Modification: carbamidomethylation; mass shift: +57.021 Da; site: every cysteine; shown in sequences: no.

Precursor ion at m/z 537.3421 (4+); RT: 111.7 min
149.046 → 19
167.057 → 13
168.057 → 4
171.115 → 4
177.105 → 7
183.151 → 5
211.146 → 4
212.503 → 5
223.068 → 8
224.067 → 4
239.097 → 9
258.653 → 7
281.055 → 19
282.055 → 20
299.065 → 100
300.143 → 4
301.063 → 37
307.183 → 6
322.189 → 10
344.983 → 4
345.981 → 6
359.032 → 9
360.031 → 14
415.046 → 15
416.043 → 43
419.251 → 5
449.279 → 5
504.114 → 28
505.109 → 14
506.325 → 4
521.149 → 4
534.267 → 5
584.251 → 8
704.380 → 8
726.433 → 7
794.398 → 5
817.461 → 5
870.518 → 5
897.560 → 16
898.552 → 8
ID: HLAPPPLLSPLLPSIKPTVR (60%); else another sequence or form (40%)
Precursor neutral mass: 2145.339 Da
Labelled peaks: [(897.560, "y8"), (449.279, "y8 2+"), (322.189, "b3"), (258.653, "b5 2+"), (307.183, "b6 2+"), (726.433, "b7")]

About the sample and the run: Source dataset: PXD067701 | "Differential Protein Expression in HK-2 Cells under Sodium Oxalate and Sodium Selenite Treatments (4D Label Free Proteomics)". The analysed material came from Homo sapiens. Sample details: strain: HK-2; material: cells; treatment: sodium oxalate. Proteolysis: trypsin. Mass spectrometer Q Exactive, fragmentation HCD.